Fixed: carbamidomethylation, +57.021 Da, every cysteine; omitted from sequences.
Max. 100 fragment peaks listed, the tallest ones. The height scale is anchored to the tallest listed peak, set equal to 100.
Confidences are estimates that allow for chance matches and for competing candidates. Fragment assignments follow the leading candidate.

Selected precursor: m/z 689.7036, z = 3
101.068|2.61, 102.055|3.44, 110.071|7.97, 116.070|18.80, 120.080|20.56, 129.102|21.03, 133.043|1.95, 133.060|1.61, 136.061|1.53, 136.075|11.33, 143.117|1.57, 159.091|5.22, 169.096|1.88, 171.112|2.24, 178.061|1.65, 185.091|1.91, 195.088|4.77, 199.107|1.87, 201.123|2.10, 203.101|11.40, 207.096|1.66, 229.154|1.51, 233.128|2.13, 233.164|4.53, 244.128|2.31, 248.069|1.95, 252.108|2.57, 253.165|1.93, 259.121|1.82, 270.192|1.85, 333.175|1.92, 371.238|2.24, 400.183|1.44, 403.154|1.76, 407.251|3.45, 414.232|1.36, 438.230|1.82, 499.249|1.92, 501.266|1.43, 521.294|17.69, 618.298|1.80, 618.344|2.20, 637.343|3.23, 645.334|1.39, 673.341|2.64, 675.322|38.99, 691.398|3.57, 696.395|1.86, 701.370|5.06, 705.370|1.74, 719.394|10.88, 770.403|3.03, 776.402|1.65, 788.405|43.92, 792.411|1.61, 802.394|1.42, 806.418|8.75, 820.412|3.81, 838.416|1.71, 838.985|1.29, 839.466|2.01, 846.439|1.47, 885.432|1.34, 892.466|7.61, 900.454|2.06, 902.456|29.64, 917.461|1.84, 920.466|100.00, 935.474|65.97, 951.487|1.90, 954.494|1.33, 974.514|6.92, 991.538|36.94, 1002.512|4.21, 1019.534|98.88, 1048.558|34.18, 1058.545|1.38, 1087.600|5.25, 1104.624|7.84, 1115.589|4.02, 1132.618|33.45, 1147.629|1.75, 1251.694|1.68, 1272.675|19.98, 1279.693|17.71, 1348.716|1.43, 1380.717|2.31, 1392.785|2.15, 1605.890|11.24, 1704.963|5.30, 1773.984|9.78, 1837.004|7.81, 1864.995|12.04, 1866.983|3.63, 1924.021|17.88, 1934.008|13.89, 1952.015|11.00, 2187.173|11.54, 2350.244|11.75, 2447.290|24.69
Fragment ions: 110.07 [Imm-H] | 116.07 [y1] | 120.08 [Imm-F] | 133.04 [Imm-C(cam)] | 143.12 [int. LG-CO] | 171.11 [int. LG] | 185.09 [y2-H2O] | 199.11 [int. PT] | 203.10 [y2] | 248.07 [int. CS] | 252.11 [int. HN] | 253.17 [b2-NH3] | 270.19 [b2] | 400.18 [int. NPTS] | 407.25 [b3] | 414.23 [int. SNVL] | 499.25 [int. PTSNV] | 501.27 [b9-H2O++] | 521.29 [b4] | 618.30 [y5] | 618.34 [b5] | 675.32 [y6] | 691.40 [a6] | 719.39 [b6] | 770.40 [y7-H2O] | 788.41 [y7] | 806.42 [b7] | 892.47 [a8] | 902.46 [b8-H2O] | 917.46 [y8-H2O] | 920.47 [b8] | 935.47 [y8] | 991.54 [a9] | 1002.51 [b9-NH3] | 1019.53 [b9] | 1048.56 [y9] | 1104.62 [a10] | 1115.59 [b10-NH3] | 1132.62 [b10] | 1147.63 [y10] | 1251.69 [a11] | 1279.69 [b11] | 1605.89 [b14] | 1704.96 [b15] | 1837.00 [a16] | 1865.00 [b16] | 1924.02 [a17] | 1934.01 [b17-H2O] | 1952.02 [b17]
Hits:
#1 IRHNPTSNVLFLGRVCSP	near certain
Mods: only the fixed ones; Formula: C90H147N29O25S; Calculated mass: 2066.0844 Da; Precursor error: +2.2 ppm; Protein: Leukocyte elastase inhibitor A (Serpinb1a, Q9D154); Position in protein: 362-379; Species: Mus musculus; Order not fixed by the main ion series: I1-R2

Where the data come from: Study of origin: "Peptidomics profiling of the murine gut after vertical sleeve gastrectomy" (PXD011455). Derived from Mus musculus. Sample conditions: extract: 80% acetonitrile supernatant, HLB solid phase extraction, reduced and alkylated peptides. The experiment did not involve protease digestion of the sample. Spectrometer: Q Exactive.